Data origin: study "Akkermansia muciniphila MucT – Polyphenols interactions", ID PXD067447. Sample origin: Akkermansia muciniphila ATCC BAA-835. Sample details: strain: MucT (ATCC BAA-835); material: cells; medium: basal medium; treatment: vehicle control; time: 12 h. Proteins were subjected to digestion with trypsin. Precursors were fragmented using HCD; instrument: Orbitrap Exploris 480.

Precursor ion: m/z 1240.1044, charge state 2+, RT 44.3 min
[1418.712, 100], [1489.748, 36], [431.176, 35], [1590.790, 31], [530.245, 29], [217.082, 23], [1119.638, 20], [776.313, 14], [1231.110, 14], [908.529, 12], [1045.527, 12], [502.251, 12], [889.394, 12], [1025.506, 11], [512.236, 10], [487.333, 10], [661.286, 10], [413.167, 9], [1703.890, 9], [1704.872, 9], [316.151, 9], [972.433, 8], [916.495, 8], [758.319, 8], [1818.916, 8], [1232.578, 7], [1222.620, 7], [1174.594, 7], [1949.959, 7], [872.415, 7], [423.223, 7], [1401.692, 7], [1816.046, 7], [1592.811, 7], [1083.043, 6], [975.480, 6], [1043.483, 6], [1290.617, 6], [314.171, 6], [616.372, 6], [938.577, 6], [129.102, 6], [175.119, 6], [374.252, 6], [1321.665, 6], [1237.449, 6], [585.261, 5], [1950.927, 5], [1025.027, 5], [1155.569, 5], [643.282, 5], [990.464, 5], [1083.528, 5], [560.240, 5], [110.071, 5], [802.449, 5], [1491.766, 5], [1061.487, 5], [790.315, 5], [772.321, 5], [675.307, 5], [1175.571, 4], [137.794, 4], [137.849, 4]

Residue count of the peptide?
The peptide is 21 residues long.

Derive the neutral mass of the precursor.
2478.194 Da [(m/z − 1.00728) × 2].

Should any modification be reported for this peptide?
The answer is no.

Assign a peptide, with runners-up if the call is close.
SEVDVMDLTAPFEENWELARK [very likely]

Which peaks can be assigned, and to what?
y3 374.252
y4 487.333
y5 616.372
y6 802.449
y7 916.495
y8 1045.527
y9 1174.594
y10 1321.665
y11 1418.712
y12 1489.748
y13 1590.790
y14 1703.890
y15 1818.916
y16 1949.959
y16 2+ 975.480
y17 2+ 1025.027
b2 217.082
b3 316.151
b4 431.176
b5 530.245
b6 661.286
b7 776.313
b8 889.394
b9 990.464
b10 1061.487
y1-H2O 129.102
y11-NH3 1401.692
b4-H2O 413.167
b5-H2O 512.236
b6-H2O 643.282
b9-H2O 972.433
b10-H2O 1043.483
a5 502.251
prec-H2O 2+ 1231.110
int(VDV) 314.171

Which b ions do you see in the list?
b2, b3, b4, b5, b6, b7, b8, b9 and b10.